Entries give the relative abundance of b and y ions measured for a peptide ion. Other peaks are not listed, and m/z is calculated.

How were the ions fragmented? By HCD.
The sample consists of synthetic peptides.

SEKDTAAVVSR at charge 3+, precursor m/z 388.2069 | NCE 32
- 173.092 : 2 b3++
- 175.119 : 51 y1+
- 217.082 : 9 b2+
- 230.648 : 3 y4++
- 262.151 : 38 y2+
- 345.177 : 6 b3+
- 361.219 : 100 y3+
- 460.204 : 10 b4+
- 460.288 : 44 y4+
- 531.325 : 30 y5+
- 561.251 : 8 b5+
- 632.289 : 15 b6+
- 703.326 : 11 b7+
- 818.437 : 3 y8+

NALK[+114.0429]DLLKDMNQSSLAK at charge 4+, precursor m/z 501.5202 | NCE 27
- 147.113 : 31 y1+
- 186.087 : 30 b2+
- 218.150 : 31 y2+
- 299.171 : 18 b3+
- 331.234 : 26 y3+
- 418.266 : 72 y4+
- 457.575 : 7 b11+++
- 505.298 : 100 y5+
- 561.285 : 15 y10++
- 563.317 : 36 b9++
- 568.970 : 12 y14+++
- 606.664 : 24 y15+++
- 617.827 : 20 y11++
- 628.837 : 15 b10++
- 630.344 : 7 y16+++
- 633.357 : 24 y6+
- 685.858 : 23 b11++
- 731.882 : 19 y13++
- 747.400 : 10 y7+
- 882.504 : 12 b7+

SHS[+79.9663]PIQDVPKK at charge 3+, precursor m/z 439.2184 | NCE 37
- 147.113 : 12 y1+
- 186.634 : 3 y3++
- 225.098 : 49 b2+
- 236.168 : 2 y4++
- 275.208 : 20 y2+
- 372.261 : 100 y3+
- 392.097 : 33 b3+
- 471.329 : 17 y4+
- 586.356 : 14 y5+
- 602.233 : 19 b5+
- 714.414 : 7 y6+
- 730.292 : 2 b6+
- 845.319 : 5 b7+

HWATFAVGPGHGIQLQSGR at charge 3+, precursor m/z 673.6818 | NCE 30
- 175.119 : 5 y1+
- 319.172 : 8 y3+
- 324.146 : 92 b2+
- 395.183 : 11 b3+
- 447.231 : 11 y4+
- 496.230 : 3 b4+
- 498.273 : 24 y9++
- 560.315 : 11 y5+
- 575.310 : 38 y11++
- 581.283 : 16 b11++
- 603.821 : 51 y12++
- 609.794 : 19 b12++
- 653.355 : 30 y13++
- 666.336 : 5 b13++
- 688.374 : 27 y6+
- 688.873 : 22 y14++
- 714.336 : 19 b6+
- 730.365 : 5 b14++
- 762.408 : 19 y15++
- 801.458 : 16 y7+
- 812.931 : 32 y16++
- 848.450 : 100 y17++
- 858.479 : 73 y8+
- 870.426 : 14 b8+
- 941.490 : 57 y18++
- 995.538 : 11 y9+
- 1024.500 : 11 b10+
- 1052.560 : 11 y10+
- 1149.612 : 24 y11+
- 1206.634 : 46 y12+
- 1305.702 : 11 y13+

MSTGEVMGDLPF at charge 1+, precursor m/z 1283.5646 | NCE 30
- 263.139 : 100 y2+
- 376.223 : 10 y3+
- 377.149 : 9 b4+
- 506.192 : 45 b5+
- 605.260 : 72 b6+
- 736.300 : 13 b7+
- 793.322 : 10 b8+
- 908.349 : 41 b9+
- 1021.433 : 15 b10+

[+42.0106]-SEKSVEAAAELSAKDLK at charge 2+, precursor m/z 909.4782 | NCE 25
- 147.113 : 10 y1+
- 260.197 : 100 y2+
- 375.224 : 44 y3+
- 387.187 : 30 b3+
- 458.225 : 5 b9++
- 474.219 : 38 b4+
- 503.319 : 19 y4+
- 573.288 : 46 b5+
- 574.356 : 20 y5+
- 661.388 : 46 y6+
- 702.330 : 36 b6+
- 716.388 : 26 y14++
- 773.368 : 25 b7+
- 774.472 : 36 y7+
- 779.883 : 87 b15++
- 836.425 : 45 b16++
- 844.405 : 31 b8+
- 844.957 : 25 y16++
- 903.515 : 44 y8+
- 915.442 : 17 b9+
- 974.552 : 69 y9+
- 1044.484 : 20 b10+
- 1045.589 : 69 y10+
- 1116.626 : 75 y11+
- 1157.568 : 15 b11+
- 1244.600 : 7 b12+
- 1245.668 : 80 y12+
- 1315.638 : 5 b13+
- 1344.737 : 26 y13+
- 1431.769 : 53 y14+
- 1443.733 : 12 b14+
- 1558.760 : 32 b15+

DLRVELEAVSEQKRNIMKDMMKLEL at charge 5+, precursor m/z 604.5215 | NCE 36
- 132.102 : 38 y1+
- 193.113 : 1 b3++
- 229.118 : 13 b2+
- 261.145 : 6 y2+
- 307.169 : 11 b5++
- 363.711 : 6 b6++
- 374.229 : 4 y3+
- 385.219 : 22 b3+
- 428.232 : 9 b7++
- 463.751 : 4 b8++
- 484.288 : 15 b4+
- 502.324 : 4 y4+
- 504.267 : 4 y8++
- 569.787 : 9 y9++
- 593.321 : 6 y14+++
- 613.330 : 100 b5+
- 633.364 : 5 y5+
- 636.335 : 7 y15+++
- 665.346 : 57 y16+++
- 698.369 : 32 y17+++
- 722.048 : 40 y18+++
- 726.414 : 49 b6+
- 749.399 : 3 b13++
- 764.404 : 4 y6+
- 765.062 : 12 y19+++
- 825.449 : 3 y13++
- 855.457 : 25 b7+
- 879.431 : 5 y7+
- 889.478 : 2 y14++
- 926.494 : 16 b8+
- 953.999 : 2 y15++
- 997.515 : 9 y16++
- 1007.526 : 5 y8+

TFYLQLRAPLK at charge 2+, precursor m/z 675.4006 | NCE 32
- 147.113 : 29 y1+
- 249.123 : 100 b2+
- 260.197 : 3 y2+
- 357.250 : 18 y3+
- 412.187 : 51 b3+
- 413.269 : 6 y7++
- 428.287 : 10 y4+
- 461.761 : 1 b7++
- 469.811 : 12 y8++
- 497.279 : 7 b8++
- 525.271 : 7 b4+
- 545.806 : 3 b9++
- 551.343 : 54 y9++
- 584.388 : 26 y5+
- 624.877 : 16 y10++
- 697.472 : 44 y6+
- 825.531 : 81 y7+
- 922.515 : 16 b7+
- 938.615 : 75 y8+
- 993.552 : 18 b8+
- 1101.678 : 84 y9+
- 1203.688 : 19 b10+

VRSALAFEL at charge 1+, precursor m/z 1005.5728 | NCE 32
- 256.177 : 21 b2+
- 527.330 : 17 b5+
- 598.367 : 30 b6+
- 745.436 : 25 b7+
- 874.478 : 100 b8+

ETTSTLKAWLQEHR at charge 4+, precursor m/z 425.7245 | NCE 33
- 156.593 : 6 y2++
- 175.119 : 50 y1+
- 285.143 : 7 y4++
- 312.178 : 73 y2+
- 341.685 : 14 y5++
- 356.530 : 3 y8+++
- 381.206 : 2 b7++
- 394.224 : 4 y9+++
- 427.907 : 7 y10+++
- 434.725 : 15 y6++
- 441.220 : 60 y3+
- 456.918 : 12 y11+++
- 470.243 : 23 y7++
- 524.283 : 2 y13+++
- 534.291 : 50 y8++
- 569.279 : 100 y4+
- 590.833 : 27 y9++
- 641.357 : 21 y10++
- 682.363 : 56 y5+
- 684.873 : 20 y11++
- 735.397 : 3 y12++
- 868.442 : 36 y6+
- 939.480 : 49 y7+
- 1067.574 : 9 y8+